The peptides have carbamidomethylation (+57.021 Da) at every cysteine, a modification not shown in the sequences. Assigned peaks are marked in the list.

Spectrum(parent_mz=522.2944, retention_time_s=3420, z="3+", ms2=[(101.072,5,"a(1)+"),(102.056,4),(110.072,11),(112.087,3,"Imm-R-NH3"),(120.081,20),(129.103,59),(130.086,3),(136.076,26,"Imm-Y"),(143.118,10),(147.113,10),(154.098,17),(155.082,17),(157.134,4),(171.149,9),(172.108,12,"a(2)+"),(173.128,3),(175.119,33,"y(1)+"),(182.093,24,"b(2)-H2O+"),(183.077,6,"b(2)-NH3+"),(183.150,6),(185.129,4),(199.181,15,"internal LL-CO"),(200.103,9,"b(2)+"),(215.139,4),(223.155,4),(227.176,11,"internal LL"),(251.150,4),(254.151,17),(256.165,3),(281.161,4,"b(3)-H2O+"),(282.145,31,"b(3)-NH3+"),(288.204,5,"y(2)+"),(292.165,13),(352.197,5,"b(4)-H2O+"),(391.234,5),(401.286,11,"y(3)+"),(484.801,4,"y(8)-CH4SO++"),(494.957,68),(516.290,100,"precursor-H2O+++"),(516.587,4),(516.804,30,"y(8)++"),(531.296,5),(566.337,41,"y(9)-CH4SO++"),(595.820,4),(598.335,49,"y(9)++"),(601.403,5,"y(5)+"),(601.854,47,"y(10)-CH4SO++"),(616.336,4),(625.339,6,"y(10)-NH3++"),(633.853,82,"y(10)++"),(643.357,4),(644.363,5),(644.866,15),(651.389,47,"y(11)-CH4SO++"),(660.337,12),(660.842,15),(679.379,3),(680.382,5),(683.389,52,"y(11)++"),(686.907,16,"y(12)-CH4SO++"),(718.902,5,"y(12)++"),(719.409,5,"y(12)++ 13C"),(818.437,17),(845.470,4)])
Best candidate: QAVAYRQM(ox)SLLLR (prob. 0.99)
Modifications: oxidation on M8
Elemental formula: C68H117N21O19S
Calculated mass: 1563.8555 Da
Share of listed intensity explained: 64%
From protein: ATP synthase F(1) complex subunit alpha, mitochondrial (ATP5F1A, P25705)
Protein positions: 317-329
Organism: Homo sapiens
Order not fixed by the main ion series: R6-M8, S9-L10

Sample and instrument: The sample comes from Homo sapiens. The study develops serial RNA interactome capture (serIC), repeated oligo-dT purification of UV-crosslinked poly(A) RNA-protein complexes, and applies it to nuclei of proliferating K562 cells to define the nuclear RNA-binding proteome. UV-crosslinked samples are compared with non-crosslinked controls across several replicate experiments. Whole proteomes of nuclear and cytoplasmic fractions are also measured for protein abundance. Recorded for this sample: strain: K562; material: nuclear fraction; extract: total protein; method: nanoLC-MS/MS Q Exactive Plus, data-dependent; fraction: unfractionated. Digestion of the proteins employed trypsin. Precursor fragmentation: HCD.